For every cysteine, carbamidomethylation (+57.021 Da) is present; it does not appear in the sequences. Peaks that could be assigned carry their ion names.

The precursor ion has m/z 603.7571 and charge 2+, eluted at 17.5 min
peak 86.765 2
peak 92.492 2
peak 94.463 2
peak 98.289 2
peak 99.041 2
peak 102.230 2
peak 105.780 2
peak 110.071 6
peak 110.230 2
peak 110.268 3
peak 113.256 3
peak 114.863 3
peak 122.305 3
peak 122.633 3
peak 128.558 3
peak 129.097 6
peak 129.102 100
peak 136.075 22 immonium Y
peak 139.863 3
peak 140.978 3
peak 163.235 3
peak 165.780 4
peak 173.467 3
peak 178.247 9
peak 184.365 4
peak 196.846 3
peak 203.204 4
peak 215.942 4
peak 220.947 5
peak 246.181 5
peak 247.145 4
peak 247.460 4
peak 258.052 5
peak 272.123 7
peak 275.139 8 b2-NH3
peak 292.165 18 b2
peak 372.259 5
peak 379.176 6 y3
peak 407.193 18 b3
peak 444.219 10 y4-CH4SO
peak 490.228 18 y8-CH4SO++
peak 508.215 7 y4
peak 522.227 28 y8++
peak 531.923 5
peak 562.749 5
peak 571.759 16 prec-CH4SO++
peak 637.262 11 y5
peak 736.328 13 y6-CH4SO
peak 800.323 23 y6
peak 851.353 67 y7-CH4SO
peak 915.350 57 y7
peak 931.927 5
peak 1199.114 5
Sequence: YKDYEEGM(ox)R
Probability correct: 99%
Close rivals: none
PTMs: oxidation on M8 | Chemical formula: C51H75N13O19S | Calculated monoisotopic mass: 1205.5023 Da | Mass error: -2.2 ppm | Explained intensity: 57% | Backbone bonds with an ion: 6 of 8 | Order taken from the database: G7-R9

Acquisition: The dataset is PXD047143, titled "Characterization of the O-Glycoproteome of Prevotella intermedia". The sample was obtained from Prevotella intermedia ATCC 25611 = DSM 20706. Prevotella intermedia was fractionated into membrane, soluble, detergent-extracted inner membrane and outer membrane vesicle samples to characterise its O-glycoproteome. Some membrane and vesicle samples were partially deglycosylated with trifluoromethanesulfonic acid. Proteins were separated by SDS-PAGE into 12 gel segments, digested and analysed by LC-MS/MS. The proteins were cleaved with trypsin. Instrument = Orbitrap Fusion Lumos.